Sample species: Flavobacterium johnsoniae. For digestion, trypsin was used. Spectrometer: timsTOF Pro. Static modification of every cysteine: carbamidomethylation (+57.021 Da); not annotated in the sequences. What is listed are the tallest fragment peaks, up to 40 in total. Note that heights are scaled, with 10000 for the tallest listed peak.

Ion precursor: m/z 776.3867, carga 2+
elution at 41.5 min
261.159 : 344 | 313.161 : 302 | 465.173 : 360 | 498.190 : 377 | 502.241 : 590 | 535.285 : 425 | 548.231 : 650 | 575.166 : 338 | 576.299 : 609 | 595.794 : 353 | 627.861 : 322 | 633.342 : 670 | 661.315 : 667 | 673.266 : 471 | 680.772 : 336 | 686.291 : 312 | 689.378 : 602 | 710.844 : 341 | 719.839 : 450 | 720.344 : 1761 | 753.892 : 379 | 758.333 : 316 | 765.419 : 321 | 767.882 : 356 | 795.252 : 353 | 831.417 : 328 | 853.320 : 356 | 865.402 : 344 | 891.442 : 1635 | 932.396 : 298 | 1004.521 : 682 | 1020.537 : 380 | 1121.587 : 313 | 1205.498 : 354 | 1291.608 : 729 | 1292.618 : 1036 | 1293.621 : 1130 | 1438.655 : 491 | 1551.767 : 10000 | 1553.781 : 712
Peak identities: 576.299: y6, 689.378: y7 +L, 891.442: y9 +DS, 1004.521: y10 +L, 1291.608: y13 +GDD, 1438.655: y14 +F, 719.839: y14++, 261.159: b2 +IF, 548.231: b5 +GDD, 661.315: b6 +L, 710.844: y14-H2O++, 758.333: b7-H2O, 767.882: precursor-NH3++, 1292.618: y13 isotope, 1293.621: y13 2nd isotope
Sequence: IFGDDLDSLAATADK
P(correct): 0.90
Elemental formula: C67H106N16O26; Theoretical neutral mass: 1550.7464 Da; Intensity explained: 33%; Cleavages seen: 6 of 14; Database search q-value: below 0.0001; Protein: Cobalt-zinc-cadmium resistance protein CzcA (SAMN05444388_1253, A0A1M6Y2J2); Location: 691-705; Order not shown by the fragments: G3-D5, D7-S8, A10-K15